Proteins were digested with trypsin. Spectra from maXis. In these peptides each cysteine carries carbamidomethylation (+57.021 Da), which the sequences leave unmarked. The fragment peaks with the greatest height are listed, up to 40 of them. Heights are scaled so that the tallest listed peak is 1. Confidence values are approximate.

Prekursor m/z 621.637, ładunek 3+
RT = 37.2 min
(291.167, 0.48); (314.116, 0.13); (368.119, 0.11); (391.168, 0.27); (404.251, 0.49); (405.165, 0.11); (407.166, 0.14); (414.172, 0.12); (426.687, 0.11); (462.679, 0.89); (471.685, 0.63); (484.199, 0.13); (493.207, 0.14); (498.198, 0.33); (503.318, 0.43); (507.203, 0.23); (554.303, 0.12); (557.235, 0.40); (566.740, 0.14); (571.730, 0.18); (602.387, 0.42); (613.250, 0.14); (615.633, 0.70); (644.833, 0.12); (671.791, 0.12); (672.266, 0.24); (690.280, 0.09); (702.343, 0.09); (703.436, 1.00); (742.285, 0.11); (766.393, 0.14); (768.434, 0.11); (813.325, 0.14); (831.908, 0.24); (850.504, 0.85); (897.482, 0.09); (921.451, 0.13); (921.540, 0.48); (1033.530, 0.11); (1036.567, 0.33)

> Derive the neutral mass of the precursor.
1861.889 Da, found by subtracting 1.00728 from the m/z and multiplying the difference by 3.

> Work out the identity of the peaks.
291.17 is y3, 314.12 is b3-H2O, 368.12 is int DDH, 404.25 is y4, 405.17 is b7-H2O 2+, 414.17 is b7 2+, 462.68 is b8-H2O 2+, 471.69 is b8 2+, 498.20 is b9-H2O 2+, 503.32 is y5, 507.20 is b9 2+, 557.24 is b5-H2O, 571.73 is b10-H2O 2+, 602.39 is y6, 615.63 is precursor-H2O 3+, 644.83 is y12 2+, 671.79 is b12-H2O 2+, 672.27 is b6-H2O, 690.28 is b6, 702.34 is y13 2+, 703.44 is y7, 766.39 is y14 2+, 831.91 is y15 2+, 850.50 is y8, 921.54 is y9, 1036.57 is y10

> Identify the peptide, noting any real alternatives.
EAMKDDHDAFTVVIGSK
Chance of being right: 0.99